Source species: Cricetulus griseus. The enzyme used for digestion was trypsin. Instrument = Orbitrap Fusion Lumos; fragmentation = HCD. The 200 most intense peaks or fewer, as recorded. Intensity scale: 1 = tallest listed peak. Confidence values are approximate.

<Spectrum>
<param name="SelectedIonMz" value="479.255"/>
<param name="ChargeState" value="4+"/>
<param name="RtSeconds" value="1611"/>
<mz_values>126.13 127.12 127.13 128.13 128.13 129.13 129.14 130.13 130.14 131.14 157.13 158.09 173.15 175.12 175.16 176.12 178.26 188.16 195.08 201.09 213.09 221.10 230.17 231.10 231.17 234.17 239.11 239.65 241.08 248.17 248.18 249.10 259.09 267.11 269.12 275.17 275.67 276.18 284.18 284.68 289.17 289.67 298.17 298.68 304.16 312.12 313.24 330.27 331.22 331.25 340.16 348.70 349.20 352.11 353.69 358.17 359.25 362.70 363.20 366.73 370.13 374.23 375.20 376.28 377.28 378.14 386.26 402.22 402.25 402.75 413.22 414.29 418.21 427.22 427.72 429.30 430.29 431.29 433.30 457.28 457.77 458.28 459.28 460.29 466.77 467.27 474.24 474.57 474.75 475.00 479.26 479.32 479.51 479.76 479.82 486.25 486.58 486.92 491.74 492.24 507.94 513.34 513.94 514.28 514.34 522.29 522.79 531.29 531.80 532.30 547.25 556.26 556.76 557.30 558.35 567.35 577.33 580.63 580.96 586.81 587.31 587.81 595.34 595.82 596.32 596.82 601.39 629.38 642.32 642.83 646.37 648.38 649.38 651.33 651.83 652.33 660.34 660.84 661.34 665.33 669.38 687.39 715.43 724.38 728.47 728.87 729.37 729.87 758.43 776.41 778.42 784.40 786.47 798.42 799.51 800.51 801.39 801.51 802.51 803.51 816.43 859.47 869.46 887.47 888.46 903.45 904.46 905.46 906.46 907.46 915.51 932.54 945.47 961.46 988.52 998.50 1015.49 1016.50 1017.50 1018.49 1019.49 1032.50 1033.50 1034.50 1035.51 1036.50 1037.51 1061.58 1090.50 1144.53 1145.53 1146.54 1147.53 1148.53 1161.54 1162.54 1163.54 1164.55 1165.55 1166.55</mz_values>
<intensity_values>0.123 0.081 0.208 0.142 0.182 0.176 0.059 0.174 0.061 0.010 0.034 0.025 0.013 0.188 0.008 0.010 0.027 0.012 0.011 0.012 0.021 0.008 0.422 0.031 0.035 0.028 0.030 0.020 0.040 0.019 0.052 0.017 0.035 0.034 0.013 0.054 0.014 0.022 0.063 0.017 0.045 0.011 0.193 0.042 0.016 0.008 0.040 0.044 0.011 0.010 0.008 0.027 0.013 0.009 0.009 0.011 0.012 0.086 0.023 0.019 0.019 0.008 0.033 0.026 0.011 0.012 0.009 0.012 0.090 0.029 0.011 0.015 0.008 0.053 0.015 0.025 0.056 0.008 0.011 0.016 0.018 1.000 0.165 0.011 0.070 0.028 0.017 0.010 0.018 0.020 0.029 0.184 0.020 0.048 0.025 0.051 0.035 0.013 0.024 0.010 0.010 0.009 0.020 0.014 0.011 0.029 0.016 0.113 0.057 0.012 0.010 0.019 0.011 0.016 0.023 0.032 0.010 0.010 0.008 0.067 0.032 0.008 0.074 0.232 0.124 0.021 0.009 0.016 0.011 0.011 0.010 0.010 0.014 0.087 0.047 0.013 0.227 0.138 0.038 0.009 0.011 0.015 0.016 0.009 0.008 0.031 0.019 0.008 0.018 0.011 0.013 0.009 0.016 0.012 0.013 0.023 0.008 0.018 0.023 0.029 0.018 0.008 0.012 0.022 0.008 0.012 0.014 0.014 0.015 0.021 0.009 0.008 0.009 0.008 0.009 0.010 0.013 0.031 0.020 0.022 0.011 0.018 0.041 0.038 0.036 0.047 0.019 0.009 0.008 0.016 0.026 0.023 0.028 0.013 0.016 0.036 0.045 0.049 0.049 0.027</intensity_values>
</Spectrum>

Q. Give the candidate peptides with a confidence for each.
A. [TMT6plex]-K[Succinyl]HEEEEAK[TMT6plex]AER
How sure: 90%

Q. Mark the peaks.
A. reporter ion = 126.13 | reporter ion = 127.12 | reporter ion = 127.13 | reporter ion = 128.13 | reporter ion = 128.13 | reporter ion = 129.13 | reporter ion = 129.14 | reporter ion = 130.13 | reporter ion = 130.14 | reporter ion = 131.14 | y1-NH3 = 158.09 | y1 = 175.12 | y1 13C = 176.12 | internal-EA = 201.09 | cleaved tag = 230.17 | internal-EE-CO = 231.10 | cleaved tag 13C = 231.17 | internal-HE-CO = 239.11 | internal-EE-H2O = 241.08 | internal-HE-H2O = 249.10 | internal-EE = 259.09 | internal-HE = 267.11 | b2-H2O²⁺ = 289.17 | b2-H2O²⁺ 13C = 289.67 | b2²⁺ = 298.17 | b2²⁺ 13C = 298.68 | y2 = 304.16 | b3-H2O²⁺ = 353.69 | y3-NH3 = 358.17 | b3²⁺ = 362.70 | b3²⁺ 13C = 363.20 | y4²⁺ = 366.73 | y3 = 375.20 | y5²⁺ = 402.25 | y5²⁺ 13C = 402.75 | b4-H2O²⁺ = 418.21 | b4²⁺ = 427.22 | b4²⁺ 13C = 427.72 | internal-AK[TMT6plex] = 429.30 | a1 = 430.29 | a1 13C = 431.29 | y6-H2O²⁺ = 457.77 | b1 = 458.28 | b1 13C = 459.28 | b1 13C2 = 460.29 | y6²⁺ = 466.77 | y6²⁺ 13C = 467.27 | precursor-H2O⁴⁺ = 474.75 | precursor-NH3⁴⁺ = 475.00 | precursor⁴⁺ = 479.26 | precursor⁴⁺ 13C = 479.51 | y10³⁺ = 486.25 | y10³⁺ 13C = 486.58 | y10³⁺ 13C2 = 486.92 | b5²⁺ = 491.74 | b5²⁺ 13C = 492.24 | b8³⁺ = 513.94 | b8³⁺ 13C = 514.28 | y7-H2O²⁺ = 522.29 | y7-H2O²⁺ 13C = 522.79 | y7²⁺ = 531.29 | y7²⁺ 13C = 531.80 | y7²⁺ 13C2 = 532.30 | b6-H2O²⁺ = 547.25 | b6²⁺ = 556.26 | b6²⁺ 13C = 556.76 | internal-EAK[TMT6plex] = 558.35 | a2 = 567.35 | b2-H2O = 577.33 | b10³⁺ = 580.63 | b10³⁺ 13C = 580.96 | y8-H2O²⁺ = 586.81 | y8-H2O²⁺ 13C = 587.31 | y8-H2O²⁺ 13C2 = 587.81 | b2 = 595.34 | y8²⁺ = 595.82 | y8²⁺ 13C = 596.32 | y8²⁺ 13C2 = 596.82 | internal-EAK[TMT6plex]A = 629.38 | y9-H2O²⁺ = 651.33 | y9-H2O²⁺ 13C = 651.83 | y9-H2O²⁺ 13C2 = 652.33 | y9²⁺ = 660.34 | y9²⁺ 13C = 660.84 | y9²⁺ 13C2 = 661.34 | internal-EEAK[TMT6plex] = 687.39 | y4-NH3 = 715.43 | b3 = 724.38 | y10²⁺ = 728.87 | y10²⁺ 13C = 729.37 | y10²⁺ 13C2 = 729.87 | y5-NH3 = 786.47 | y6-NH3 = 915.51 | y6 = 932.54 | y7 = 1061.58 | b7-H2O = 1164.55 | b7-H2O 13C = 1165.55 | b7-H2O 13C2 = 1166.55

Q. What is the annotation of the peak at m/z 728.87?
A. m/z 728.87: y10²⁺, the last 10 residues (HEEEEAKAER), charge 2+.

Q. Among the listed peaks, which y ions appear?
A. y1, y2, y3, y4, y5, y6, y7, y8, y9 and y10.

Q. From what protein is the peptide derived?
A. Proteasome subunit alpha type (Psma4, G3H0C2), residues 239 to 249.